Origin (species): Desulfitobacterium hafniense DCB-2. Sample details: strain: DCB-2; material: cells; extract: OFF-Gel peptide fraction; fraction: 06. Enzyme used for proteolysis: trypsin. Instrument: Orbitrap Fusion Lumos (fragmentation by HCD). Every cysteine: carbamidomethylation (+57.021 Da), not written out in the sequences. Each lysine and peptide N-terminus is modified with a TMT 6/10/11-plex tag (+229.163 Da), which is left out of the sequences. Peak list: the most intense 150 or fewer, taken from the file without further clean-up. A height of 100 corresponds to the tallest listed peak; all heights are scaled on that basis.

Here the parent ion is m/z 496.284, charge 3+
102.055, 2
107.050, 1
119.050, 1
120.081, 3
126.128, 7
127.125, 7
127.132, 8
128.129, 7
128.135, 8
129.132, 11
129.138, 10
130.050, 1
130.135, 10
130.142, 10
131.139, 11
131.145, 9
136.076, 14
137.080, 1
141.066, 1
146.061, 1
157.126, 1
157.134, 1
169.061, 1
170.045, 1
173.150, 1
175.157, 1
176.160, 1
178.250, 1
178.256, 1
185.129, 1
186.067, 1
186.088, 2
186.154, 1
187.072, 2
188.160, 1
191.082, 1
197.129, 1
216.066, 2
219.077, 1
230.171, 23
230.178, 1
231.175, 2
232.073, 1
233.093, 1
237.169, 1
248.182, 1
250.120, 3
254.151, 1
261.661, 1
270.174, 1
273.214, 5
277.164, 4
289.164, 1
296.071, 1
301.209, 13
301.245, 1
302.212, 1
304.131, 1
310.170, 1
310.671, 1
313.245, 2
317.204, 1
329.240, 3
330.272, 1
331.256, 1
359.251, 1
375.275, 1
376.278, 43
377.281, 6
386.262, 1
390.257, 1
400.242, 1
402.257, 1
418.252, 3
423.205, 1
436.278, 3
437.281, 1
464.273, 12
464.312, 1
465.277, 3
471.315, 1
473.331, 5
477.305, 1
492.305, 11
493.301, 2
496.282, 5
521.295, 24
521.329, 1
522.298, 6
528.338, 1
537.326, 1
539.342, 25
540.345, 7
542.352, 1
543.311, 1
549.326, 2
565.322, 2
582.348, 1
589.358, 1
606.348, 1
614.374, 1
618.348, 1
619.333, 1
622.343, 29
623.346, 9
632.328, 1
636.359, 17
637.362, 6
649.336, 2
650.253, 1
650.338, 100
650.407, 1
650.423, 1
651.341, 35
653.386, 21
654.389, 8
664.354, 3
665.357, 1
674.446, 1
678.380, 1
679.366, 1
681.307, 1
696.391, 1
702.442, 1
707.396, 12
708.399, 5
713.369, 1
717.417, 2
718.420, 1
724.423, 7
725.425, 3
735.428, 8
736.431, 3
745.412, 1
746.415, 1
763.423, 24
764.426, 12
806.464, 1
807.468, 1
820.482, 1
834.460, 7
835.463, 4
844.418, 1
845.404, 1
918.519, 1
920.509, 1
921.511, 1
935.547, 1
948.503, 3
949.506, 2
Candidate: AYGELANYK [very strong, 99%]
Formula: C63[13C]8H109N13[15N]2O19
Theoretical neutral mass: 1485.8233 Da
Explained intensity: 86%
Backbone bonds with an ion: 8 of 8
Source protein: CoA-substrate-specific enzyme activase (Dhaf_2933, B8FYN3)
Residues: 827-835
Organism: Desulfitobacterium hafniense
Precursor neutral mass: 1485.830 Da
Residues the ladder does not order: none
Peak labels: 376.278: y1, 539.342: y2, 270.174: y2^2, 653.386: y3, 724.423: y4, 301.209: b1, 464.273: b2, 521.295: b3, 650.338: b4, 763.423: b5, 834.460: b6, 948.503: b7, 359.251: y1-NH3, 521.329: y2-H2O, 261.661: y2-NH3^2, 636.359: y3-NH3, 707.396: y4-NH3, 820.482: y5-NH3, 632.328: b4-H2O, 745.412: b5-H2O, 273.214: a1, 436.278: a2, 493.301: a3, 622.343: a4, 735.428: a5, 806.464: a6, 920.509: a7, 496.282: prec^3, 157.134: LA-CO internal, 169.061: GE-H2O internal, 185.129: LA internal, 186.088: AN internal, 187.072: GE internal, 102.055: imm E, 136.076: imm Y, 230.171: cleaved tag, 126.128: reporter ion, 127.125: reporter ion, 127.132: reporter ion, 128.129: reporter ion, 128.135: reporter ion, 129.132: reporter ion, 129.138: reporter ion, 130.135: reporter ion, 130.142: reporter ion, 131.139: reporter ion, 131.145: reporter ion, 137.080: imm Y iso1, 231.175: cleaved tag iso1, 302.212: b1 iso1, 377.281: y1 iso1, 437.281: a2 iso1, 465.277: b2 iso1, 522.298: b3 iso1, 540.345: y2 iso1, 623.346: a4 iso1, 637.362: y3-NH3 iso1, 651.341: b4 iso1, 654.389: y3 iso1, 708.399: y4-NH3 iso1, 725.425: y4 iso1, 736.431: a5 iso1, 746.415: b5-H2O iso1, 764.426: b5 iso1, 807.468: a6 iso1, 835.463: b6 iso1, 921.511: a7 iso1, 949.506: b7 iso1